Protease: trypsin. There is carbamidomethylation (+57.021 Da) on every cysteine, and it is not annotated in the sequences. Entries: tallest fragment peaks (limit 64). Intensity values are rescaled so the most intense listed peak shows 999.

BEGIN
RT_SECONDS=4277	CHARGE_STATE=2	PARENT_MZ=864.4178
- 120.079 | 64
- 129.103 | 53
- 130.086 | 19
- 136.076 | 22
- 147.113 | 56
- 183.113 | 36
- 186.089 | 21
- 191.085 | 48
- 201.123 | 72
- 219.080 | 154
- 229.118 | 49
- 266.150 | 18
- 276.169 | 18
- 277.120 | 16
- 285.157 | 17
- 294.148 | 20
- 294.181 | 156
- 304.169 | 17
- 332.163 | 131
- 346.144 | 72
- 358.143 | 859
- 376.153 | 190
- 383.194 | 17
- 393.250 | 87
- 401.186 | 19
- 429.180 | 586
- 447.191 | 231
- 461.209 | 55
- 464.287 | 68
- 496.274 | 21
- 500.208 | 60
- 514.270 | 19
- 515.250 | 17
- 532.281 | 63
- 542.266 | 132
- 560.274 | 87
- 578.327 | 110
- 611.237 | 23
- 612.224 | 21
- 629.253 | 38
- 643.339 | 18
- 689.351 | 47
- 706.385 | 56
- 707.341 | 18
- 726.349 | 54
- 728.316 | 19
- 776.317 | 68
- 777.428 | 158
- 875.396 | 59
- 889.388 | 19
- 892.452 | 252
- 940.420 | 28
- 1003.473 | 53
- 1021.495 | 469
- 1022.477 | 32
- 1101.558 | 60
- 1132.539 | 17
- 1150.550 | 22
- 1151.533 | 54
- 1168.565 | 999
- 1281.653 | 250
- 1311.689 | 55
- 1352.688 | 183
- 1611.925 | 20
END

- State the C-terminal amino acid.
  Lysine (K)

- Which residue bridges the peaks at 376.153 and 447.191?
  Spacing 71.038 -> alanine (A), residue mass 71.037.

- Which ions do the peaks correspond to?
  y1 (147.113), y2 (294.181), y3 (393.250), y4 (464.287), y5 (578.327), y6 (706.385), y7 (777.428), y8 (892.452), y9 (1021.495), y10 (1168.565), y11 (1281.653), y12 (1352.688), b2 (229.118), b3 (376.153), b4 (447.191), b5 (560.274), b6 (707.341), y1-H2O (129.103), y1-NH3 (130.086), y2-H2O (276.169), y9-H2O (1003.473), y10-H2O (1150.550), y10-NH3 (1151.533), b3-H2O (358.143), b4-CH4SO (383.194), b4-H2O (429.180), b5-CH4SO (496.274), b5-H2O (542.266), a2 (201.123), a5 (532.281), internal-NA (186.089), internal-M(ox)A-CO (191.085), internal-M(ox)A (219.080), internal-FE (277.120), internal-NAV (285.157), internal-M(ox)AL (332.163), immonium F (120.079)

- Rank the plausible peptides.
  EVM(ox)ALFEDAQNAVFK
Match probability: 99%

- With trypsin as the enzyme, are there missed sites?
  No site was missed.

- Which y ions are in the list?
  y1, y2, y3, y4, y5, y6, y7, y8, y9, y10, y11 and y12.

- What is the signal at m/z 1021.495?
  m/z 1021.495 is y9: the last 9 residues (EDAQNAVFK), charge 1+.

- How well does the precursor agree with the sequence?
  The calculated m/z equals 864.4191; accordingly, the error equals -1.5 ppm.